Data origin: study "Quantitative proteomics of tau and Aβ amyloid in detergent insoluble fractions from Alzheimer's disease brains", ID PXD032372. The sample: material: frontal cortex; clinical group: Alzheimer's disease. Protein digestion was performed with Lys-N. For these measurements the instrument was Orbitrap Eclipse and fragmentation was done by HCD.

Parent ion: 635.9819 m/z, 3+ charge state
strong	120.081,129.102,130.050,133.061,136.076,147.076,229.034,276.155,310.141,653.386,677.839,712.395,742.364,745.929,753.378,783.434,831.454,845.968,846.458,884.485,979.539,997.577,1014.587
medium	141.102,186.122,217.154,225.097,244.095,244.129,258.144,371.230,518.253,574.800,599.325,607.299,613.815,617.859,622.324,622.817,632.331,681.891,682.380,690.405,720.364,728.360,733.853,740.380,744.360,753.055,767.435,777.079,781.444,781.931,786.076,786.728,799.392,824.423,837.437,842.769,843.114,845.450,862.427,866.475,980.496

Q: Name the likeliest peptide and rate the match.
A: KIEFLQSHENQEIYQ (prob. 99%)

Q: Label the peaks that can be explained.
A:
m/z 147.08: y1
m/z 310.14: y2
m/z 371.23: b3
m/z 846.46: b7
m/z 613.82: b10++
m/z 677.84: b11++
m/z 742.36: b12++
m/z 130.05: y1-NH3
m/z 733.85: b12-NH3++
m/z 120.08: Imm-F
m/z 136.08: Imm-Y

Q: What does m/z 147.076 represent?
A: The peak at m/z 147.076 is the ion y1, which here means the last residue (Q), charge 1+.